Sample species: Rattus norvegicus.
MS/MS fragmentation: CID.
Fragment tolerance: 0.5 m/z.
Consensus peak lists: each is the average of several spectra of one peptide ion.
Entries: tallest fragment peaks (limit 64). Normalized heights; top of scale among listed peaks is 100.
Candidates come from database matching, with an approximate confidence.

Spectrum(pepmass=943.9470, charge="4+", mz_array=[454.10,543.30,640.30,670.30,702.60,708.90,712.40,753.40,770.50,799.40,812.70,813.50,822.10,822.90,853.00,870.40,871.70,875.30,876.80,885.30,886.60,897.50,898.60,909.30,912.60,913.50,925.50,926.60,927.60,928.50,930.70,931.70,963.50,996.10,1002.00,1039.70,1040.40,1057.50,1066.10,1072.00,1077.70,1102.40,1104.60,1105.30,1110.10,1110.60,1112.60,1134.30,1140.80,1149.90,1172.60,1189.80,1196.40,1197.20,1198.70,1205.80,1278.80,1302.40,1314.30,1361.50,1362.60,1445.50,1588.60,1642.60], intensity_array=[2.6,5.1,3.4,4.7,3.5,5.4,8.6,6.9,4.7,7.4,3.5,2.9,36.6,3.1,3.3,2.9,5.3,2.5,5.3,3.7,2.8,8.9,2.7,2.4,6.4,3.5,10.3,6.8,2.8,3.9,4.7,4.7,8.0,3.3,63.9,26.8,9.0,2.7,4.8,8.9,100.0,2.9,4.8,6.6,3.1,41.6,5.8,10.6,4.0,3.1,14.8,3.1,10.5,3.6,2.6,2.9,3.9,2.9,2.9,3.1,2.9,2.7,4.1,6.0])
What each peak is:
712.40: y6
799.40: y7
912.60: y8
822.10: y15^2+
1140.80: y22^2+
1278.80: y24^2+
1314.30: y25^2+
1002.00: y29^3+
1039.70: y30^3+
1077.70: y31^3+
1110.60: y32^3+
1196.40: y35^3+
543.30: b6
770.50: b8
931.70: b19^2+
1066.10: b22^2+
640.30: b7-NH3
753.40: b8-NH3
925.50: y26^3+ or b10-NH3
1072.00: y31-NH3^3+ or y31-H2O^3+
1134.30: b24-H2O^2+ or y33^3+
1172.60: y10-NH3 or y34^3+
913.50: y8 iso1
Call: GEADAVNLDGGFAYIAGHCGLVPGLGENYLSPHSSER
Conf.: confident, 99%
Other possibilities: none found
PTMs: none | Monoisotopic mass: 3771.7587 Da | Bond coverage: 13 of 36